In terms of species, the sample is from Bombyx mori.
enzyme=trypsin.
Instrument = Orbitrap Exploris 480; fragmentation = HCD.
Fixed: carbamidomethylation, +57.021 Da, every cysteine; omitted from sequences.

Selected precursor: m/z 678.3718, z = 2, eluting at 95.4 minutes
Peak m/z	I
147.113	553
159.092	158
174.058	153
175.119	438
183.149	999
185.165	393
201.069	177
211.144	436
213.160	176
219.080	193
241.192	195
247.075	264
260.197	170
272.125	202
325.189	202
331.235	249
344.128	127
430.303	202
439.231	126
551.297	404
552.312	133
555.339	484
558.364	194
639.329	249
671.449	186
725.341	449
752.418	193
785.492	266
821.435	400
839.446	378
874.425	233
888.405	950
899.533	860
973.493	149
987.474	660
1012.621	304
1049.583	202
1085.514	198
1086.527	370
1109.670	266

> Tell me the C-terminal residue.
K, that is, lysine.

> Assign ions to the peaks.
  147.113 y1 +K
  260.197 y2 +I
  331.235 y3 +A
  430.303 y4 +V
  558.364 y5 +Q
  671.449 y6 +L
  785.492 y7 +N
  899.533 y8 +N
  1012.621 y9 +L
  1109.670 y10 +P
  555.339 y10(2+)
  247.075 b2 +MD
  344.128 b3 +P
  219.080 a2
  325.189 int(PLN)
  439.231 int(PLNN)
  552.312 int(PLNNL)

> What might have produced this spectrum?
MDPLNNLQVAIK, probability 99%

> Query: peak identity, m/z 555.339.
m/z 555.339 = y10(2+); the last 10 residues (PLNNLQVAIK), charge 2+.